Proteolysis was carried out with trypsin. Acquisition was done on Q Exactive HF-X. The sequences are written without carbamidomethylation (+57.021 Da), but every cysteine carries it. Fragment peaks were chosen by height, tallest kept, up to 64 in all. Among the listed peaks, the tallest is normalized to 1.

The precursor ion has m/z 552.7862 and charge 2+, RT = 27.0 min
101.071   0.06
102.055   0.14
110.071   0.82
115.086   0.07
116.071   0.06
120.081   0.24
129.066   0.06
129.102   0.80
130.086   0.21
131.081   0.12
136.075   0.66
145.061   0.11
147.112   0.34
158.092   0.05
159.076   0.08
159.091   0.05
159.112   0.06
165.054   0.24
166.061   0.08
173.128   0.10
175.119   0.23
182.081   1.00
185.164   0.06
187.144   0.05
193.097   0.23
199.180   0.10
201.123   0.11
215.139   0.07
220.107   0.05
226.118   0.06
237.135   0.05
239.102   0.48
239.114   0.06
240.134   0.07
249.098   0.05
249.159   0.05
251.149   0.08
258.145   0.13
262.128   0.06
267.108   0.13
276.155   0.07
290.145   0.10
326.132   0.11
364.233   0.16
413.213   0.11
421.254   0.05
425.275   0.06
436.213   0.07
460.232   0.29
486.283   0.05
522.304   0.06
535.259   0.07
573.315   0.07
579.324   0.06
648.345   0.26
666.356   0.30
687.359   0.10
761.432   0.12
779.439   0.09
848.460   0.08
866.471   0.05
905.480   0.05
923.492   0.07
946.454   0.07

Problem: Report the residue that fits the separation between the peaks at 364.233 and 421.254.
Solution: They sit 57.021 apart, and that matches glycine (G) (residue mass 57.021).

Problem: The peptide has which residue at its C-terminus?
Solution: That is tyrosine (Y).

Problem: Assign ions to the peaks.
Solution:
- y1, 182.081
- y2, 239.102
- y3, 326.132
- b3, 364.233
- b4, 421.254
- b5, 522.304
- b6, 579.324
- b7, 666.356
- b8, 779.439
- b9, 866.471
- b10, 923.492
- b7-H2O, 648.345
- b8-H2O, 761.432
- b9-H2O, 848.460
- b10-H2O, 905.480
- a2, 199.180
- int. GT-CO, 131.081
- int. GS, 145.061
- int. GT, 159.076
- int. SI-CO, 173.128
- int. SI, 201.123
- int. GSI-H2O, 240.134
- int. LH, 251.149
- int. GSI, 258.145
- imm. H, 110.071
- imm. Y, 136.075

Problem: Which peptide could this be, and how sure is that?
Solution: ILHGTGSISGY
Probability: 0.99

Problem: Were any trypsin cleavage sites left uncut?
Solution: No missed cleavages.

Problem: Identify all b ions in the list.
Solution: b3, b4, b5, b6, b7, b8, b9 and b10.